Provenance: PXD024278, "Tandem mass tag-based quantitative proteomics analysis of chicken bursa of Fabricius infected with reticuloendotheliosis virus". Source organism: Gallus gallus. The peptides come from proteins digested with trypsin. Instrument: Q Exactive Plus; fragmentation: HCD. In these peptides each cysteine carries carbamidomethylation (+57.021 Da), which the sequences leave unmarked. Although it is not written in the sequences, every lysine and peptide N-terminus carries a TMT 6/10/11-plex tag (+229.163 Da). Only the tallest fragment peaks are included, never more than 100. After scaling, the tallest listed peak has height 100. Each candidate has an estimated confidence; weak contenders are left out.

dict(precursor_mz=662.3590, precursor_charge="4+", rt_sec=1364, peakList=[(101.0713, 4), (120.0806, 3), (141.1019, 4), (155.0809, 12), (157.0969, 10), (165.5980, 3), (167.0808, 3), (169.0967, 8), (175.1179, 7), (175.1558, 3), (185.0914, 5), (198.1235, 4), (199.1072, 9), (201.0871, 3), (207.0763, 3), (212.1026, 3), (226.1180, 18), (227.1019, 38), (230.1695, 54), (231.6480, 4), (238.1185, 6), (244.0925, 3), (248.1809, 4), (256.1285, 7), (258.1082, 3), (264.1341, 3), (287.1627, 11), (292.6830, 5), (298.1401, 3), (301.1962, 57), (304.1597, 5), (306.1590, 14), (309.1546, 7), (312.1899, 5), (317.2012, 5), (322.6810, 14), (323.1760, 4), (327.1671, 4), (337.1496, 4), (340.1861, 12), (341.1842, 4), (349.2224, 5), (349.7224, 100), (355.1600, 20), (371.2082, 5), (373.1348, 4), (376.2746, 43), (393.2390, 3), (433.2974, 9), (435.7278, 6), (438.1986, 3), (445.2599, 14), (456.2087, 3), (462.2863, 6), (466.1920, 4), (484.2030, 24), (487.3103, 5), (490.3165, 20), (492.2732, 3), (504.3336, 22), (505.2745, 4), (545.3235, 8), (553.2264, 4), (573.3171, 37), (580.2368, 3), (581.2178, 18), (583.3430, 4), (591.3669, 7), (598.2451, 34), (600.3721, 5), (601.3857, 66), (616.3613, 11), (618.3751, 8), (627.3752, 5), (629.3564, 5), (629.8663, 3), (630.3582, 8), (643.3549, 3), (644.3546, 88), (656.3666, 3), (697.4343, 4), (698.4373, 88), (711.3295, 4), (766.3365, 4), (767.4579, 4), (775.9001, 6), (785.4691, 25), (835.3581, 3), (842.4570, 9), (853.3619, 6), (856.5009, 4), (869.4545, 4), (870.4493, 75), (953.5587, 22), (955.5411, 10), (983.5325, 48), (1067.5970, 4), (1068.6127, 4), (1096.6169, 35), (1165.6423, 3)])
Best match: SQQAPEILPGAEENPASPPQK, 99%
Molecular formula: C110[13C]8H190N28[15N]2O38; Calculated monoisotopic mass: 2645.4066 Da; Error: +0.1 ppm; Explained intensity: 80%; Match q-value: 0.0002; Measured neutral mass: 2645.407 Da; Order not fixed by the main ion series: P5-E6, P9-E13
Labelled peaks: y1 = 376.27; y2 = 504.33; y3 = 601.39; y3^2 = 301.20; y4 = 698.44; y4^2 = 349.72; y5 = 785.47; y5^2 = 393.24; y6 = 856.50; y7 = 953.56; y8 = 1067.60; y13^2 = 775.90; b1 = 317.20; b2 = 445.26; b3 = 573.32; b4 = 644.35; b6 = 870.45; b7 = 983.53; b8 = 1096.62; y2-NH3 = 487.31; y3-NH3^2 = 292.68; y5-H2O = 767.46; a3 = 545.32; a4 = 616.36; a6 = 842.46; a7 = 955.54; int AP-CO = 141.10; int PG = 155.08; int SP-CO = 157.10; int SP-H2O = 167.08; int AP = 169.10; int SP = 185.09; int PQ-CO = 198.12; int PE-CO = 199.11; int AE = 201.09; int NP = 212.10; int PQ = 226.12; int PE = 227.10; int PAS-H2O = 238.12; int EN = 244.09; int PAS = 256.13; int GAE = 258.11; int APE = 298.14; int PEI = 340.19; int PGAE = 355.16; int EEN = 373.13; int PGAEE = 484.20; int PGAEEN = 598.25; imm. Q = 101.07; tag ion = 230.17